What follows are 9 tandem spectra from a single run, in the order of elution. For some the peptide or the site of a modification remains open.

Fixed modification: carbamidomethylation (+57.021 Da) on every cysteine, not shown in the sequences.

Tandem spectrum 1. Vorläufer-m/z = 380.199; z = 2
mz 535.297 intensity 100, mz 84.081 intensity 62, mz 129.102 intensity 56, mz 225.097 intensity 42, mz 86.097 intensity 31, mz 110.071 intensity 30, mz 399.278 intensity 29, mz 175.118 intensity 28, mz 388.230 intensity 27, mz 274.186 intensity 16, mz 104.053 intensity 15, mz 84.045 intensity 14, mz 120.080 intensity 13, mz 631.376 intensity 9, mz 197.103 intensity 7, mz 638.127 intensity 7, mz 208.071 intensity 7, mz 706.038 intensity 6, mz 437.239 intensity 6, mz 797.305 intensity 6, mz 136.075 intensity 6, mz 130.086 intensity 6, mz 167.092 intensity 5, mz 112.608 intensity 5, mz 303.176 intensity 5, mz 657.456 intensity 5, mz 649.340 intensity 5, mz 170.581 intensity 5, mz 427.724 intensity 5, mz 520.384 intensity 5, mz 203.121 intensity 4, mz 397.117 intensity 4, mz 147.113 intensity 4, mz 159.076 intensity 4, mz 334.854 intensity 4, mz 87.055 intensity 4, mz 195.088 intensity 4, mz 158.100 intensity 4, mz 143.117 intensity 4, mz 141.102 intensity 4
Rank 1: SHFGVGR
How sure: toss-up, 45%
Alternative assignments: something unlisted [toss-up, 55%]
Identified fragments:
imm H: 110.071
imm F: 120.080
y1: 175.118
a2: 197.103
b2: 225.097
y4: 388.230
y5: 535.297

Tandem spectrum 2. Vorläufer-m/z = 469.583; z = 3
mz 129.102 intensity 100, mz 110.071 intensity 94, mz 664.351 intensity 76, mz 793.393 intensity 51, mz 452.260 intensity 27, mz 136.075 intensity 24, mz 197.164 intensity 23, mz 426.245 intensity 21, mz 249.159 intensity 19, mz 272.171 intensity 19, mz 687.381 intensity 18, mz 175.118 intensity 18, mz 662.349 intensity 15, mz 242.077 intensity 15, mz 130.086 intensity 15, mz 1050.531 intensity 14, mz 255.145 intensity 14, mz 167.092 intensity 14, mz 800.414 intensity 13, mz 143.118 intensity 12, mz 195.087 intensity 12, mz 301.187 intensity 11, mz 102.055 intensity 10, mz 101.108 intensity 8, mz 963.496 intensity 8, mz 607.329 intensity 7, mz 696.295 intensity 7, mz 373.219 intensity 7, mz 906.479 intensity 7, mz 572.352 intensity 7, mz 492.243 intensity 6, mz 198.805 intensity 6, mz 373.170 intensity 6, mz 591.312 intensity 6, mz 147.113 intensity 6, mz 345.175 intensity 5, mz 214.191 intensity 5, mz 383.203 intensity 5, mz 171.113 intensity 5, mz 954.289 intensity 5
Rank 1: TPSSKLSENSKTK
How sure: likely, 70%
Alternative assignments: something unlisted [long shot, 30%]
Identified fragments:
imm K: 101.108
imm E: 102.055
y1-18: 129.102
y1-17: 130.086
y1: 147.113
a2: 171.113
y6-17^2: 345.175
b4: 373.170
y7: 793.393
y8: 906.479

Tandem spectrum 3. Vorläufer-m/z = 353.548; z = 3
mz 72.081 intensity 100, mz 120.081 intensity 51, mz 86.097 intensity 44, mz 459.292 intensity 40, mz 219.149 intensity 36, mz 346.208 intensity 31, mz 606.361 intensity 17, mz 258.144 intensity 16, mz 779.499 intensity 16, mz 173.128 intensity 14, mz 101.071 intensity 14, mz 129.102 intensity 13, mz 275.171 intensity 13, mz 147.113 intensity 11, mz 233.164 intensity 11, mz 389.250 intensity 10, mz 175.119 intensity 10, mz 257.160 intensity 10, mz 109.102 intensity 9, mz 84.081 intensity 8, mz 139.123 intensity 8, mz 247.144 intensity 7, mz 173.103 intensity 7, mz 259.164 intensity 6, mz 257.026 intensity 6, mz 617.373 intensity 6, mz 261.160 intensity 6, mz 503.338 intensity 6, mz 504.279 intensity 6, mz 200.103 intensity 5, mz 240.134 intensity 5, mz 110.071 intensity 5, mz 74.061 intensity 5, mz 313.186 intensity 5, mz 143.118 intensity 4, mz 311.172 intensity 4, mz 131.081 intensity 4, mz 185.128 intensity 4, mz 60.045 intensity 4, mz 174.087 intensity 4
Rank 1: no confident match

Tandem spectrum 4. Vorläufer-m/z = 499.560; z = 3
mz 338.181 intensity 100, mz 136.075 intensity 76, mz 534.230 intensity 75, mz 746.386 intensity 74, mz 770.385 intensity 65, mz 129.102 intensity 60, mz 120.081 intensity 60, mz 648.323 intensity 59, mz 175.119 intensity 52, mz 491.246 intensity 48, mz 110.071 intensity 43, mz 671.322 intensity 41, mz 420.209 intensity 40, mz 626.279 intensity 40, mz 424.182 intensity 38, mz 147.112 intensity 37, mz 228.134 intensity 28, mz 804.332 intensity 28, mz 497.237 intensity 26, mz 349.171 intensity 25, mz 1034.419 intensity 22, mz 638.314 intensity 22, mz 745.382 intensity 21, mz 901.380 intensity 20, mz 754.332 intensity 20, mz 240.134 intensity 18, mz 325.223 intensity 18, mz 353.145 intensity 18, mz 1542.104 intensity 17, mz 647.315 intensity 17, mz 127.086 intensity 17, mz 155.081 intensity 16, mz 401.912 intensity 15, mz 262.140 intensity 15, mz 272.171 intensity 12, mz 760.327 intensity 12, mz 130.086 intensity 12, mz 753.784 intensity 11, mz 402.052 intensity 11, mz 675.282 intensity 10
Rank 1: unassigned

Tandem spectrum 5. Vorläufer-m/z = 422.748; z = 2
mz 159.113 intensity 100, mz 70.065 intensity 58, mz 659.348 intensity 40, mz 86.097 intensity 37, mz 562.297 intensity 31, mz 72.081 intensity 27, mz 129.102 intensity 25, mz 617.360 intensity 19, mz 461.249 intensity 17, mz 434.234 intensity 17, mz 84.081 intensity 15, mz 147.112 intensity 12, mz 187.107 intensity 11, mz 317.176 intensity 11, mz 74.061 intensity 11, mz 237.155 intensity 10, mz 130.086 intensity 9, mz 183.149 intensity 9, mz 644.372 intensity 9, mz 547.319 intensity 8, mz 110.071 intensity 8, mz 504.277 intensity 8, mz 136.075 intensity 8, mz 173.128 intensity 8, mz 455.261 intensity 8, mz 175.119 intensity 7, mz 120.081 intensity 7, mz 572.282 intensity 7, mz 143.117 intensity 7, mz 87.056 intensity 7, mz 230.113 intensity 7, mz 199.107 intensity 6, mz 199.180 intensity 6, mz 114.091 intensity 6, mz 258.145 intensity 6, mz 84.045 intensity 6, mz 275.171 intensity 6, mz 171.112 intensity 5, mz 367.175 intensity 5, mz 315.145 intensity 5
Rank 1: SIPIATSR
How sure: likely, 75%
Alternative assignments: something unlisted [long shot, 25%]
Identified fragments:
imm P: 70.065
imm T: 74.061
imm L/I: 86.097
a2: 173.128
y1: 175.119
y4: 434.234
y5: 547.319
y6: 644.372

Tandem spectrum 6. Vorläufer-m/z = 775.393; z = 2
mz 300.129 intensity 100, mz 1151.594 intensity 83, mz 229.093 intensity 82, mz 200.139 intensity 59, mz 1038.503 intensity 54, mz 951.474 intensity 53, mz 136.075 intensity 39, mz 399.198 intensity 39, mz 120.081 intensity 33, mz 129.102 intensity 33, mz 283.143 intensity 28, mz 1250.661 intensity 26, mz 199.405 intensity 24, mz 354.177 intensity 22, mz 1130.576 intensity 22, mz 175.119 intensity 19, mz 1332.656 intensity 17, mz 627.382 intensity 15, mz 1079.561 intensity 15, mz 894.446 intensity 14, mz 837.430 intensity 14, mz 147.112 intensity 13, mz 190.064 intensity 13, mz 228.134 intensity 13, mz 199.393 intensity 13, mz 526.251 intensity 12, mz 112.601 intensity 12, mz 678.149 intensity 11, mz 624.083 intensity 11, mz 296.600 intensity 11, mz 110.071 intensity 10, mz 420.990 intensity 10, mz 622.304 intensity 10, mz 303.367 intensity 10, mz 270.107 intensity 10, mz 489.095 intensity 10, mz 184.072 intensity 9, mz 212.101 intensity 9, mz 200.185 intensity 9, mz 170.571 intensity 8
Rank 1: none found

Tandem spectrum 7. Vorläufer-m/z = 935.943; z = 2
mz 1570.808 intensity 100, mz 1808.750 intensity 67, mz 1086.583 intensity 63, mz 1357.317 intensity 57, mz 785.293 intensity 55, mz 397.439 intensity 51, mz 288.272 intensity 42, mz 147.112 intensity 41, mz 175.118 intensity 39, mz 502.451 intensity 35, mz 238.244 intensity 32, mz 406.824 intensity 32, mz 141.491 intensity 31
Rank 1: no peptide assigned

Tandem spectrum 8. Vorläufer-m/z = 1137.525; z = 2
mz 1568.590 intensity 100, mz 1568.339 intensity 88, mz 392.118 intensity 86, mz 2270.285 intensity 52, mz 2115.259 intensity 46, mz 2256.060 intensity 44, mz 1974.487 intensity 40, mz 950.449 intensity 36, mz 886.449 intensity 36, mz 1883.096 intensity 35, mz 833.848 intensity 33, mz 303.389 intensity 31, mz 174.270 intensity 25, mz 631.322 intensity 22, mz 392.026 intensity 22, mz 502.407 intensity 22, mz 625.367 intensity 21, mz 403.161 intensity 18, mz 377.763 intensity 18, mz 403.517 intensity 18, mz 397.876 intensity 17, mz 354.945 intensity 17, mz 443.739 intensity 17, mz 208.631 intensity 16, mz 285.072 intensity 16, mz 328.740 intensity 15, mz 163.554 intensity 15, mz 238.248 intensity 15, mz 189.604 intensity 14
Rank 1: no reliable match

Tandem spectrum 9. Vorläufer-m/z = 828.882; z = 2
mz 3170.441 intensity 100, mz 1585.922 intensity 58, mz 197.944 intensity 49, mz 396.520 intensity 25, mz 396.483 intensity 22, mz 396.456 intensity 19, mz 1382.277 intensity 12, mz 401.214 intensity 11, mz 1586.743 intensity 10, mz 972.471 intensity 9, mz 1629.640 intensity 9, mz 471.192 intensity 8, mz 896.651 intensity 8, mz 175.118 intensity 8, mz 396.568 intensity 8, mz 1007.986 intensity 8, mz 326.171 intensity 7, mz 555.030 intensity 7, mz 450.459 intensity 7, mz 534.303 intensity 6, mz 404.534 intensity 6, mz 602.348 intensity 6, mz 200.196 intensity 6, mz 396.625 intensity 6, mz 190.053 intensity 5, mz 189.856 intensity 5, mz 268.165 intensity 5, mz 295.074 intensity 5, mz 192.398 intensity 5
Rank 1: no peptide assigned

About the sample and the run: The sample is from Schistosoma mansoni. Sample details: material: esophageal fragment of adult worm; time: adult, 45 days after mouse infection. Digestion was done with trypsin. For these measurements the instrument was Q Exactive HF.